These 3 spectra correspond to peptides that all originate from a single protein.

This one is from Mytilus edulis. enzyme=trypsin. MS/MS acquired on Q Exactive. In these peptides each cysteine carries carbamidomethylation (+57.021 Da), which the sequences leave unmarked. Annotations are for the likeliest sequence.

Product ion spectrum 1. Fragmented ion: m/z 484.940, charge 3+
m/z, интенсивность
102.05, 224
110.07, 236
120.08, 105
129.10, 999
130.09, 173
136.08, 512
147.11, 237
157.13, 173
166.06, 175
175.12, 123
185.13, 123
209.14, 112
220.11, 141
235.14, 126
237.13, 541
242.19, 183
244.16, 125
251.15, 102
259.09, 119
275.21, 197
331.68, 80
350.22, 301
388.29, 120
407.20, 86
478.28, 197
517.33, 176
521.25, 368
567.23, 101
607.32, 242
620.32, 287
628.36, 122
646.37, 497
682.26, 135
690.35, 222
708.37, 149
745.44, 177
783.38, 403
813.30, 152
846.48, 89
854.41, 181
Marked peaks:
147.11 → y1 +K
275.21 → y2 +K
388.29 → y3 +L
517.33 → y4 +E
646.37 → y5 +E
745.44 → y6 +V
846.48 → y7 +T
237.13 → b2 +VH
350.22 → b3 +L
478.28 → b4 +Q
607.32 → b5 +E
708.37 → b6 +T
129.10 → y1-H2O
130.09 → y1-NH3
628.36 → y5-H2O
690.35 → b6-H2O
209.14 → a2
242.19 → int(LK)
251.15 → int(HL)
259.09 → int(EE)
102.05 → imm. E
110.07 → imm. H
Peptide call: VHLQETVEELKK, secure, 99%

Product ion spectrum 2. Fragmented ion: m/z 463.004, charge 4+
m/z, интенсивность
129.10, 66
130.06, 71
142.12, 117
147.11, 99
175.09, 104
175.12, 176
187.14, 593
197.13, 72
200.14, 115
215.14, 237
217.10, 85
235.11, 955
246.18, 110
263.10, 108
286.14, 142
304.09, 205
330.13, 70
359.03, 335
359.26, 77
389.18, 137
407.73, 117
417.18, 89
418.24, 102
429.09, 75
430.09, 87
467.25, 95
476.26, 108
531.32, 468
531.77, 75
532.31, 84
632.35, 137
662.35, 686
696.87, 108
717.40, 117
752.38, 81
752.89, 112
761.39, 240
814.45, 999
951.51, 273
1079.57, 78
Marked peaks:
175.12 → y1 +R
418.24 → y3 +KD
717.40 → y5 +WI
814.45 → y6 +P
407.73 → y6(2+)
951.51 → y7 +H
476.26 → y7(2+)
1079.57 → y8 +Q
632.35 → y10(2+) +AL
696.87 → y11(2+) +E
761.39 → y12(2+) +E
215.14 → b2 +IT
467.25 → y7-H2O(2+)
531.77 → y8-NH3(2+)
752.38 → y12-H2O(2+)
197.13 → b2-H2O
187.14 → a2
330.13 → int(EEA)
752.89 → y12-H2O(2+)+i
Peptide call: ITIEEALQHPWIKDR, secure, 99%

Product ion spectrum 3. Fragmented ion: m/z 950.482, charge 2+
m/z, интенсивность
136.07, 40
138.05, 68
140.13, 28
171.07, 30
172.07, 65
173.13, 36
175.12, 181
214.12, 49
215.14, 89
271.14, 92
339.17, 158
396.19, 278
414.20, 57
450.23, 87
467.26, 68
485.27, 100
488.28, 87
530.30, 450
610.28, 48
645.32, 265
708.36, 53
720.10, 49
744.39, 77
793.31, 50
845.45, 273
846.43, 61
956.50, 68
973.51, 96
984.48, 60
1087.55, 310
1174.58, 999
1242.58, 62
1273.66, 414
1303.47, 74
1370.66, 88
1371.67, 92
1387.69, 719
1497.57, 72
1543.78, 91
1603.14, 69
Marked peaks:
175.12 → y1 +R
530.30 → y4 +NLQ
645.32 → y5 +D
744.39 → y6 +V
845.45 → y7 +T
973.51 → y8 +Q
1087.55 → y9 +N
1174.58 → y10 +S
1273.66 → y11 +V
1387.69 → y12 +N
1543.78 → y14 +GV
414.20 → b4
1370.66 → b13
339.17 → b3-H2O
396.19 → b4-H2O
610.28 → b6-NH3
708.36 → b7-H2O
215.14 → a2
172.07 → int(NG)
214.12 → int(VN)
271.14 → int(NGV)
1371.67 → b13+i
Peptide call: EINGVNVSNQTVDNLQR, secure, 99%

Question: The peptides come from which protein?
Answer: CASK (MEDL_45082, A0A8S3TFD3).

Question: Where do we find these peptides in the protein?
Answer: ITIEEALQHPWIKDR (331-345), VHLQETVEELKK (351-362), EINGVNVSNQTVDNLQR (597-613).

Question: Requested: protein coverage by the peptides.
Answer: A total of 44 of 906 residues (5%).